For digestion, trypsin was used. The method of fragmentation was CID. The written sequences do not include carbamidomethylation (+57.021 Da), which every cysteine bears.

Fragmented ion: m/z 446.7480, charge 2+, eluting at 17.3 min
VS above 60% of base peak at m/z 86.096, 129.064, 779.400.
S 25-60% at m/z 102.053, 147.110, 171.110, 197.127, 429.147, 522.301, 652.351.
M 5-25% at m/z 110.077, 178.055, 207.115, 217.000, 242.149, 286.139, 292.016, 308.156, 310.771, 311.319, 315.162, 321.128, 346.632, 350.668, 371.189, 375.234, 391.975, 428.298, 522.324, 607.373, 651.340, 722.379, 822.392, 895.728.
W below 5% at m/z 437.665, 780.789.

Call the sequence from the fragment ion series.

With a charge of 2+, the precursor at m/z 446.7480 amounts to 891.481 Da as a neutral molecule.

In the y series, reading runs from the C-terminus and begins at water plus a proton (19.018):
y(n) 375.234: +356.216 = a gap that this step does not resolve
y(n) 522.301: +147.067 = F
y(n) 651.340: +129.039 = E
y(n) 722.379: +71.039 = A
y(n) 779.400: +57.021 = G
Step from the last y ion to MH+: 113.09 = L/I

b series, reading in from the N-terminus, initial value a proton (1.007):
b2 171.110: +170.103 = tentatively A + V, or G + L/I, order unknown
b3 242.149: +71.039 = A
b4 371.189: +129.040 = E

So far the sequence reads LGAEF[356.216], with masses in place of the unread parts. I and L are not distinguished.

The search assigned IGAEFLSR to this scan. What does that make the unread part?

356.216 Da is LSR, whose residues add up to 356.217.
Whole peptide: calculated 891.481 Da, measured 891.481.

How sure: 0.99
Interpreted peaks: 86.096 imm. L/I, 102.053 imm. E, 129.064 int. GA, 171.110 b2, 242.149 b3, 371.189 b4, 375.234 y3, 522.301 y4, 651.340 y5, 722.379 y6, 779.400 y7